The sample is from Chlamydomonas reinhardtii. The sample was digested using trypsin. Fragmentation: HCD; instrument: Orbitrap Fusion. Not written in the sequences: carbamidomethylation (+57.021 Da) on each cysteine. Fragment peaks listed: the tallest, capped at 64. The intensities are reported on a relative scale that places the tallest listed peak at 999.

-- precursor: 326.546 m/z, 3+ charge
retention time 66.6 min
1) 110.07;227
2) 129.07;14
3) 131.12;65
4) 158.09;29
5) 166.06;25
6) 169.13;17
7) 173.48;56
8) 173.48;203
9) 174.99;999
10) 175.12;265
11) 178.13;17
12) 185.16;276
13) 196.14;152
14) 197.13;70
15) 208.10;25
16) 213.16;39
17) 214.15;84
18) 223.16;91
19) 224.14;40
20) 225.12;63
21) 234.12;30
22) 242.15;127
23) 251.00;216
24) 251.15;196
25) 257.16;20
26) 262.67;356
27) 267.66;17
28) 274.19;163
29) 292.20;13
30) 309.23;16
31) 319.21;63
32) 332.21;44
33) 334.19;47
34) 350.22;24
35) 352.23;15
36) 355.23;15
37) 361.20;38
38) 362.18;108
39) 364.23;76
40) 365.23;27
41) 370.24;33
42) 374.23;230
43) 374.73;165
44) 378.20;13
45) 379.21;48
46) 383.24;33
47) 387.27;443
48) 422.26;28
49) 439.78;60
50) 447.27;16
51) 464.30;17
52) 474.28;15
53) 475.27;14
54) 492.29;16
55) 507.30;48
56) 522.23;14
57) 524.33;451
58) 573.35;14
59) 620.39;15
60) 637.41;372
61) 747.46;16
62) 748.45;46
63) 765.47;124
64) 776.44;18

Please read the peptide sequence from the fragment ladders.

With m/z 326.546 and charge 3+, the precursor has a neutral mass of 976.616 Da.

y series, C-terminal end first, starting from the mass of water plus a proton (19.018):
y1 175.12: +156.10 = R
y2 274.19: +99.07 = V
y3 387.27: +113.08 = L/I
y4 524.33: +137.06 = H
y5 637.41: +113.08 = L/I
y6 765.47: +128.06 = Q
Last y -> MH+ (whole peptide): 212.15 = a gap, perhaps L/I + V

What the steps support is <gap 212.15>QLHLVR; they leave the rest open. Any L could be I.

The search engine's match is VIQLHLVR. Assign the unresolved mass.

- VI: calculated 212.152, observed 212.15
The whole peptide comes to 976.618 Da, against 976.616 measured.

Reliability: 99%
Annotation:
imm. H 110.07
y1-NH3 158.09
y1 175.12
a2 185.16
b2 213.16
internal IQ-CO 214.15
internal LH-CO 223.16
internal IQ 242.15
internal LH 251.15
y2-NH3 257.16
y4++ 262.67
y2 274.19
y5++ 319.21
internal HLV 350.22
internal IQL 355.23
internal LHL 364.23
y3-NH3 370.24
y6-NH3++ 374.73
internal QLH 379.21
y6++ 383.24
y3 387.27
y7++ 439.78
internal IQLH 492.29
y4-NH3 507.30
y4 524.33
b5-H2O 573.35
y5-NH3 620.39
y5 637.41
y6-NH3 748.45
y6 765.47